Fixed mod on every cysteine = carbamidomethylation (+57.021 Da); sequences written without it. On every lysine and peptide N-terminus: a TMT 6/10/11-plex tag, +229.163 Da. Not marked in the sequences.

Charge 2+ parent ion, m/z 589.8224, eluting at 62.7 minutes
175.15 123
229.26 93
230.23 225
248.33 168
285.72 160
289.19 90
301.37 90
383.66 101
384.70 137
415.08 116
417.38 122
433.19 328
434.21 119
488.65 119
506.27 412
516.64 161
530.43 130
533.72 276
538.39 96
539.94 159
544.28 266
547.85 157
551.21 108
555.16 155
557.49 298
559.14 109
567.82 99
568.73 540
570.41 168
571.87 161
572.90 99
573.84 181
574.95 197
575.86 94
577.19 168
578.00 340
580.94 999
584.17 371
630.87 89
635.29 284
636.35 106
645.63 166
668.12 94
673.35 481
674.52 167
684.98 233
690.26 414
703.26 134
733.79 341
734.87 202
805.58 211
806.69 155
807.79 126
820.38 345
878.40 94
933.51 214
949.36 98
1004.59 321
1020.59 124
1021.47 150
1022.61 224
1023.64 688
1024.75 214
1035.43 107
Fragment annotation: 175.15: y1 | 506.27: y4 | 544.28: b3 | 580.94: prec-H2O++ | 635.29: y5 | 636.35: y5 M+1 | 673.35: b4 | 674.52: b4 M+1 | 820.38: b5 | 878.40: y7 | 933.51: b6 | 1004.59: b7
Putative peptide: ANEEFIAR, confident
Theoretical neutral mass: 1177.6294 Da; Mass error: +0.7 ppm; Protein's organism: Paratrimastix pyriformis; Measured neutral mass: 1177.630 Da

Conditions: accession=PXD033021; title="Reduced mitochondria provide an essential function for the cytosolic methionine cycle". Species of origin: Paratrimastix pyriformis. Recorded for this sample: material: cells; tmt channels: differential centrifugation subcellular fractions (LOPIT). Digestion enzyme: trypsin. For these measurements the instrument was Orbitrap Fusion and fragmentation was done by CID. Low-resolution MS/MS; allow 0.5 m/z on fragment masses.